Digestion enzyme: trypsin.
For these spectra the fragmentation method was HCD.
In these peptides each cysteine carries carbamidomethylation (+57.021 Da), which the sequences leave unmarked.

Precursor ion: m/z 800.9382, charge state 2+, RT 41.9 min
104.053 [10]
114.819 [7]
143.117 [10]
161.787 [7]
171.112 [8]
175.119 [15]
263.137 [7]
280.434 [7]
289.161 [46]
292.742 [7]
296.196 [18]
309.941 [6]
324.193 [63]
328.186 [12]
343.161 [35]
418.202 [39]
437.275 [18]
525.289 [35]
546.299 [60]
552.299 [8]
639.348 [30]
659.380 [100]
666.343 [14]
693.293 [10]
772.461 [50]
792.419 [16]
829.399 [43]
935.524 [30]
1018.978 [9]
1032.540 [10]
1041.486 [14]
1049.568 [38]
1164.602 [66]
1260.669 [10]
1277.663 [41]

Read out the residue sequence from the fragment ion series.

From precursor m/z 800.9382 and charge 2+, the neutral mass comes to 1599.862 Da.

The y series goes from the C-terminus, and its starting value is water plus a proton (19.018):
y1 175.119: +156.101 = R
y2 289.161: +114.042 = N
y3 418.202: +129.041 = E
y4 546.299: +128.097 = K
y5 659.380: +113.081 = L/I
y6 772.461: +113.081 = L/I
y7 935.524: +163.063 = Y
y8 1049.568: +114.044 = N
y9 1164.602: +115.034 = D
Beyond the last y ion, up to the whole peptide (MH+): 436.27 = an unread stretch

Starting from a proton (1.007), the b series reads from the N-terminus:
b? 324.193: +323.186 = an unread stretch
b? 437.275: +113.082 = L/I
b? 552.299: +115.024 = D
b? 666.343: +114.044 = N
b? 829.399: +163.056 = Y

These steps get as far as [323.186 Da]LDNYLLKENR, leaving the gaps open. Leu and Ile weigh the same, so both are written L.

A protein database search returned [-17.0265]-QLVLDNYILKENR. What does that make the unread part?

323.186 Da is [-17.0265]-QLV, whose residues add up to 323.185.
Peptide mass: 1599.862 Da (calculated).

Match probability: 0.99
What each peak is:
mz,ion
175.119,y1
289.161,y2
418.202,y3
546.299,y4
659.380,y5
772.461,y6
935.524,y7
1049.568,y8
525.289,y8^2
1164.602,y9
1277.663,y10
639.348,y10^2
324.193,b3
437.275,b4
552.299,b5
666.343,b6
829.399,b7
1032.540,y8-NH3
1260.669,y10-NH3
296.196,a3
792.419,p-NH3^2
328.186,int. VLD
343.161,int. LDN